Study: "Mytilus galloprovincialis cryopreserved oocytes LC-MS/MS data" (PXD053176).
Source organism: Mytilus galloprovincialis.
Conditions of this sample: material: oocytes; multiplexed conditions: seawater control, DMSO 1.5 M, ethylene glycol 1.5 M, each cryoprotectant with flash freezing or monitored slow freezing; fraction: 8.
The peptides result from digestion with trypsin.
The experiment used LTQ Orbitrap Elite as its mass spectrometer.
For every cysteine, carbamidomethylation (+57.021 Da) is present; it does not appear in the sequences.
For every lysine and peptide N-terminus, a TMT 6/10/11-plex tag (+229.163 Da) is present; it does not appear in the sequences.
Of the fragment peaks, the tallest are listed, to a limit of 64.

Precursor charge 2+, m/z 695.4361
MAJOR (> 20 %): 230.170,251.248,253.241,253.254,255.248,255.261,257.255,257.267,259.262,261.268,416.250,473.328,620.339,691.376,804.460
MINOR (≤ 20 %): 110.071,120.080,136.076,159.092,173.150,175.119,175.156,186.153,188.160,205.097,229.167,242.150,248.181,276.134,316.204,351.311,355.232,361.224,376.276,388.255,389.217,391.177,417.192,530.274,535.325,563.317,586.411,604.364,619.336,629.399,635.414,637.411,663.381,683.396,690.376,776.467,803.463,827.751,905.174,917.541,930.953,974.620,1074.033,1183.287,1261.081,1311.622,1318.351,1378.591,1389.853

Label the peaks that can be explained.
376.276: y1+; 473.328: y2+; 586.411: y3+; 974.620: y7+; 416.250: b1+; 563.317: b2+; 620.339: b3+; 691.376: b4+; 804.460: b5+; 917.541: b6+; 388.255: a1+; 535.325: a2+; 663.381: a4+; 776.467: a5+; 242.150: internal-GAL; 276.134: internal-FGA; 355.232: internal-GALI; 389.217: internal-FGAL; 120.080: imm(F); 159.092: imm(W); 230.170: tag ion

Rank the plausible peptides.
WFGALIPK (very strong)

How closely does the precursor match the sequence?
Calculated m/z: 695.4366; error: -0.7 ppm.

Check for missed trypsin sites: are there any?
The peptide contains none.

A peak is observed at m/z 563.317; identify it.
m/z: 563.317 | Ion: b2+ | Description: the first 2 residues (WF), charge 1+